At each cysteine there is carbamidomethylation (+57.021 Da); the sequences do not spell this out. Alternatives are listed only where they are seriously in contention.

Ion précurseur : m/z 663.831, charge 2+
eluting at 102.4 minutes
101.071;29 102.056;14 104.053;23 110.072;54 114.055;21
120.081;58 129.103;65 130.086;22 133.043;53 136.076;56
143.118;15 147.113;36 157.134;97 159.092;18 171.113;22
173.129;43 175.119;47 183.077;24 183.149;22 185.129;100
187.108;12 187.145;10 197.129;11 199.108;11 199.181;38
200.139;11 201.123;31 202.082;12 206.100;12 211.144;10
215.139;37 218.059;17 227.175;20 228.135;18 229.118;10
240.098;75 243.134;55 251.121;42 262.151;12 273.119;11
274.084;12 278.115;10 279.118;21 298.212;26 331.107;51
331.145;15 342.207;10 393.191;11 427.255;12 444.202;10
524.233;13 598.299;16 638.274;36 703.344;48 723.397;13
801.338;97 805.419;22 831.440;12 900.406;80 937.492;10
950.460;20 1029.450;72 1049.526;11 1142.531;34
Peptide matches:
* LAIEKMSEDYK - 85%
* anything else - 15%
Modifications: none; Formula: C58H95N13O20S; Share of listed intensity explained: 33%; Bond coverage: 4 of 10; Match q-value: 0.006; Protein match: Regulator of G-protein signaling like 1 (Rgsl1, A0A5F8MPV0); Precursor neutral mass: 1325.647 Da; Residues the ladder does not order: L1-A2, K5-Y10
Peaks accounted for:
Imm-E	102.056
Imm-M	104.053
y1-H2O+	129.103
y1-NH3+	130.086
Imm-Y	136.076
y1+	147.113
a2+	157.134
b2+	185.129
b3+	298.212
b4+	427.255
y7+	900.406
y8+	1029.450
y9+	1142.531

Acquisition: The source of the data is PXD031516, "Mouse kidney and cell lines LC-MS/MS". The sample comes from Mus musculus. Experimental condition: genotype: wild type. Proteins were subjected to digestion with trypsin. Tandem mass spectra were obtained by HCD.